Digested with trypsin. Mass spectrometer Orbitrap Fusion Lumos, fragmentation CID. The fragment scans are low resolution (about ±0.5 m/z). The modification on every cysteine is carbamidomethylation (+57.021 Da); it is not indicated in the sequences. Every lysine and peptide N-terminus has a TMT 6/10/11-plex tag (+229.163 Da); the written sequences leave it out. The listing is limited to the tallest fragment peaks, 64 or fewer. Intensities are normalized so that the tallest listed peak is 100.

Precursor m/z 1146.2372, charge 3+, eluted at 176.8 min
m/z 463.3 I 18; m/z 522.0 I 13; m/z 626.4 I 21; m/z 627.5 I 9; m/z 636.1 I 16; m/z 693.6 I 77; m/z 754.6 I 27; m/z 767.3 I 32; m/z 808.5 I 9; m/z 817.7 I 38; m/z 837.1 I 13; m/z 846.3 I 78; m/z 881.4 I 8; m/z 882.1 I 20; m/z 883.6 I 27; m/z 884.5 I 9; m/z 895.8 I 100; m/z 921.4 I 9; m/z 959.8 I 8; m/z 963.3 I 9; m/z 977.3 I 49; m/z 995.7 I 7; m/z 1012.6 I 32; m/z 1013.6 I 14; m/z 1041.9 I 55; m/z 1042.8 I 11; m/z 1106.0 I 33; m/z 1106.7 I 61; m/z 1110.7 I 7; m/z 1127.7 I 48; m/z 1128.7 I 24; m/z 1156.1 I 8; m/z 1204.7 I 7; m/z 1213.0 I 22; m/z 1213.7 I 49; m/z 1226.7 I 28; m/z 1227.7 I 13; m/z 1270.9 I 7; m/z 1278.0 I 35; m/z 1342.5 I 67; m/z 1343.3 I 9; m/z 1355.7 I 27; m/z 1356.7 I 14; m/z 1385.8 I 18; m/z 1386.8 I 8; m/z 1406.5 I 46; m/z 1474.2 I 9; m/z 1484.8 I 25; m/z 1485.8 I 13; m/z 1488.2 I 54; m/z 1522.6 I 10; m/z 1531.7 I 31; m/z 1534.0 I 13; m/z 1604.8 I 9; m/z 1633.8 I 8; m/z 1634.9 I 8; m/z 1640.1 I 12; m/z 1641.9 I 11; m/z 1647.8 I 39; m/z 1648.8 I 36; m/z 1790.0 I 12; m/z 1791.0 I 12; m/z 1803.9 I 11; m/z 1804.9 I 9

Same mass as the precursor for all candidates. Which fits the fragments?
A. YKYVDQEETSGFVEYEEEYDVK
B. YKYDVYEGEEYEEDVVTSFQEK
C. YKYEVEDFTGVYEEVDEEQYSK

YKYEVEDFTGVYEEVDEEQYSK, listed as C.

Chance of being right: 0.99
Fragment assignments: 895.8 b11^2 | 846.3 b10^2 | 693.6 b7^2 | 1342.5 b18^2 | 1041.9 b13^2 | 1488.2 b20^2 | 977.3 b12^2 | 1127.7 y7 | 1406.5 b19^2 | 1647.8 y11 | 817.7 b9^2 | 1648.8 y11 iso1 | 1278.0 b17^2 | 1106.0 b14^2 | 1012.6 y6 | 767.3 b8^2 | 1531.7 b21^2 | 1226.7 y8 | 883.6 y5 | 754.6 y4 | 1355.7 y9 | 1484.8 y10 | 1128.7 y7 iso1 | 1213.0 b16^2 | 626.4 y3 | 463.3 y2 | 1385.8 b7 | 636.1 b6^2 | 1356.7 y9 iso1 | 1013.6 y6 iso1 | 1227.7 y8 iso1 | 1485.8 y10 iso1 | 522.0 b4^2 | 1790.0 b11 | 1791.0 b11 iso1 | 1803.9 y13 | 627.5 y3 iso1 | 884.5 y5 iso1 | 1804.9 y13 iso1 | 1633.8 b9 | 1386.8 b7 iso1 | 1634.9 b9 iso1 | 1110.7 y7-NH3 | 1270.9 b6